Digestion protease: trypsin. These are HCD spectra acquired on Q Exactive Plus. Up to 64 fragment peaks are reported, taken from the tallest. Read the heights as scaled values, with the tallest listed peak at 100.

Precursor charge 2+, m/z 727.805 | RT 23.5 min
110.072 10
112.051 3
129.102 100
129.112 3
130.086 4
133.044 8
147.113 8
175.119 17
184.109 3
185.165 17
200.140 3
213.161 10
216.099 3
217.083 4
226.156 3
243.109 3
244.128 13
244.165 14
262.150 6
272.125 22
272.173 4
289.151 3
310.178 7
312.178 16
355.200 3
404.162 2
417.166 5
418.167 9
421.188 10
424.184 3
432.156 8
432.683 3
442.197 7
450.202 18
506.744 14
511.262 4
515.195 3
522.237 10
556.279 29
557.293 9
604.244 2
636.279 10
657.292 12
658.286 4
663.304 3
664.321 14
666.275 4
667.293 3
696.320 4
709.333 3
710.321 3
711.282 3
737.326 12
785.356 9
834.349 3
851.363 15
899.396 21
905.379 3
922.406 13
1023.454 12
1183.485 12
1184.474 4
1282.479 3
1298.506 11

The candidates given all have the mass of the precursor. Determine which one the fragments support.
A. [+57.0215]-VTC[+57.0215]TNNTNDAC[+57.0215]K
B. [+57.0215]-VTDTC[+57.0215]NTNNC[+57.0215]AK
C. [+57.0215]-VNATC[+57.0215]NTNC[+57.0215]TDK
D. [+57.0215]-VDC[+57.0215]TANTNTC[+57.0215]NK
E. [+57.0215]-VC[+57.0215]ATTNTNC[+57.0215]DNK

The answer is D, [+57.0215]-VDC[+57.0215]TANTNTC[+57.0215]NK.

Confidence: 85%
What each peak is: 129.102 a1 | 130.086 y1-NH3 | 133.044 imm C(cam) | 147.113 y1 | 216.099 internal-NT | 244.128 a2 | 272.125 b2 | 404.162 a3 | 421.188 y3 | 432.156 b3 | 515.195 b4-H2O | 522.237 y4 | 604.244 b5 | 636.279 y5 | 737.326 y6 | 834.349 y7-NH3 | 851.363 y7 | 905.379 y8-NH3 | 922.406 y8 | 1023.454 y9 | 1183.485 y10 | 1298.506 y11